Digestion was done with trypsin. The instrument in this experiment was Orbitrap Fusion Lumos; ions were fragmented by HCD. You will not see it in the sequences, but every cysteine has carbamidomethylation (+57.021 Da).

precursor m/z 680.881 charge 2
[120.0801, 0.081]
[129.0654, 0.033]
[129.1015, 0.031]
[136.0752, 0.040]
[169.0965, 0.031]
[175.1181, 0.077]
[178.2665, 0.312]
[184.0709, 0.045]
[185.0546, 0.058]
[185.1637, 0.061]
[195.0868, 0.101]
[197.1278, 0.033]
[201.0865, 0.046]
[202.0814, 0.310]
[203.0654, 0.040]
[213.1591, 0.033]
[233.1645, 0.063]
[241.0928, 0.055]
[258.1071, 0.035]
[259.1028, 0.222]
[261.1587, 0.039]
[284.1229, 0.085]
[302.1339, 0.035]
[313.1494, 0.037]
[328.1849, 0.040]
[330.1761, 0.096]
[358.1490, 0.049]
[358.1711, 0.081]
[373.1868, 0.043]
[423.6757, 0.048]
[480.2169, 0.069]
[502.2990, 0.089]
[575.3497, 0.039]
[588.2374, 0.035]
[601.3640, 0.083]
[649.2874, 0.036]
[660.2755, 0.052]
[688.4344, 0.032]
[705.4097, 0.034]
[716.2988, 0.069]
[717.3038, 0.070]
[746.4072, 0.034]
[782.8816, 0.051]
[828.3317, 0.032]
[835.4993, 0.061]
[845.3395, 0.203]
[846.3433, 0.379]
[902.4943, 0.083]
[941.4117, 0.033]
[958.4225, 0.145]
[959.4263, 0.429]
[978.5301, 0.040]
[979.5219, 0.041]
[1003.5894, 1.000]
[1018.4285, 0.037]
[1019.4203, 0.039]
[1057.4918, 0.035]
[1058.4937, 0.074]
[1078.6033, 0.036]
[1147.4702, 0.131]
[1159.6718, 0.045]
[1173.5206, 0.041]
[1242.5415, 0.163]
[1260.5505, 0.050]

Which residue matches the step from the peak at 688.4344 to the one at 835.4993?
The interval measures 147.0649 and matches phenylalanine (F), residue mass 147.0684.

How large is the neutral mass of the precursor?
The expression (m/z − 1.00728) × 2 evaluates to 1359.747 Da.

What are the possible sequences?
1) NSGVPAFLTSVLR | 0.99

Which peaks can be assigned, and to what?
120.0801 immonium F
175.1181 y1
184.0709 b2-H2O
185.0546 b2-NH3
202.0814 b2
241.0928 b3-H2O
259.1028 b3
330.1761 a4
358.1711 b4
502.2990 y9++
575.3497 y5
688.4344 y6
835.4993 y7
1003.5894 y9
1159.6718 y11

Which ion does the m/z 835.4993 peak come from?
m/z 835.4993 is labelled y7, which refers to the last 7 residues (FLTSVLR), charge 1+.

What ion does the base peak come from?
m/z 1003.5894 is y9: the last 9 residues (PAFLTSVLR), charge 1+.

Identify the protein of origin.
Huntingtin (HTT, A0A096ML42, Papio anubis), residues 2373 to 2385.

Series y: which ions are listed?
y1, y5, y6, y7, y9 and y11.